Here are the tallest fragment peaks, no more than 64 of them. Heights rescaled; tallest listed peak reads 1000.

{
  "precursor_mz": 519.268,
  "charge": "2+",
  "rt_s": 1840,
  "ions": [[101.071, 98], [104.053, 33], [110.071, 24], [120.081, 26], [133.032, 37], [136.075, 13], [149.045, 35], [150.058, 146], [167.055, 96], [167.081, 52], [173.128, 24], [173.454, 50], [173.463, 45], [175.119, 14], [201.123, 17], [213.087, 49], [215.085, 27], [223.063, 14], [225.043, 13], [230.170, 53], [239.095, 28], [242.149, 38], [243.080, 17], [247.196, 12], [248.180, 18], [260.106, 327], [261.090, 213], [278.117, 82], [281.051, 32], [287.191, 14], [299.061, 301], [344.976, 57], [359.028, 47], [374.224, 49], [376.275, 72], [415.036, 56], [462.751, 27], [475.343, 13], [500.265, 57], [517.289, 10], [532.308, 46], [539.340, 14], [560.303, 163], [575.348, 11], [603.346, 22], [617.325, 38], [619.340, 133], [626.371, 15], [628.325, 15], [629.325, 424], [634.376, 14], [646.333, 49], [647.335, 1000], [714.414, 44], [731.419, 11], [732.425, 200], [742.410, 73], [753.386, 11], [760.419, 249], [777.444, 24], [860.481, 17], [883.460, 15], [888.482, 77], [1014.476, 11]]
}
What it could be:
1) [TMT6plex]-GSWSIQM (prob. 99%)
Modifications: a TMT 6/10/11-plex tag on the N-terminus | Elemental formula: C43[13C]4H73N10[15N]O13S | Cleavages seen: 6 of 6 | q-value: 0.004 | Measured neutral mass: 1036.521 Da | Order not shown by the fragments: none
Labelled peaks: b4 at 647.335, b4-18 at 629.325, y2-18 at 260.106, b5 at 760.419, y2-17 at 261.090, a5 at 732.425, b3 at 560.303, y1 at 150.058, a4 at 619.340, Q immonium at 101.071, y2 at 278.117, b6 at 888.482, b5-18 at 742.410, tag ion at 230.170, b2 at 374.224, a3 at 532.308, internal IQ at 242.149, M immonium at 104.053, internal SI-28 at 173.128, internal SI at 201.123, a6 at 860.481, b1 at 287.191

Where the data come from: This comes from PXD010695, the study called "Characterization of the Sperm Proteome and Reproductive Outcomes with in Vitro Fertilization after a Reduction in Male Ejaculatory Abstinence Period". Sampled organism(s): Homo sapiens. Sample details: material: sperm from semen; clinical group: normal. The enzyme used for digestion was trypsin. Mass spectrometer: Orbitrap Fusion. Fragmentation method: HCD.